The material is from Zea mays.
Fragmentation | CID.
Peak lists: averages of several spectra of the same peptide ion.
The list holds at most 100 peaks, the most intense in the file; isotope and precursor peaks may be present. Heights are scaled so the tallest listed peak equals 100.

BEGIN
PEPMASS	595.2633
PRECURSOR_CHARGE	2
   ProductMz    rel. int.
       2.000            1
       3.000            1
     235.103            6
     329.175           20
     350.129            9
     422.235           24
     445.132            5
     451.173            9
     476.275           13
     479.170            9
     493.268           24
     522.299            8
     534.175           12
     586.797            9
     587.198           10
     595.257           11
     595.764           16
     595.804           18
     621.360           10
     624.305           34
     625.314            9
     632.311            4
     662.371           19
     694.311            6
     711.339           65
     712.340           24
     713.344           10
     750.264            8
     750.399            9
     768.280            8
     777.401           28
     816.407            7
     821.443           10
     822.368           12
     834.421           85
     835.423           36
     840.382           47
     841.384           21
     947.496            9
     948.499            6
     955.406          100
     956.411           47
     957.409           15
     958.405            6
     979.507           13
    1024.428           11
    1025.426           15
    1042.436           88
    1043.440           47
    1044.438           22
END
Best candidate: FSDESMAFQK, confident
Mods: none
Formula: C52H76N12O18S
Intensity explained: 67%
Cleavages seen: 7 of 9
Peaks accounted for:
m/z 955.406: y8+
m/z 1042.436: y9+
m/z 711.339: y6+
m/z 1043.440: y9+ iso1
m/z 956.411: y8+ iso1
m/z 840.382: y7+
m/z 624.305: y5+
m/z 712.340: y6+ iso1
m/z 493.268: y4+
m/z 422.235: y3+
m/z 1044.438: y9+ iso2
m/z 841.384: y7+ iso1
m/z 595.764: precursor++ iso1
m/z 957.409: y8+ iso2
m/z 822.368: y7-H2O+
m/z 595.257: precursor++
m/z 1024.428: y9-H2O+
m/z 713.344: y6+ iso2
m/z 451.173: a4+
m/z 350.129: b3+
m/z 479.170: b4+
m/z 625.314: y5+ iso1
m/z 768.280: b7+
m/z 750.264: b7-H2O+
m/z 235.103: b2+
m/z 694.311: y6-NH3+
m/z 958.405: y8+ iso3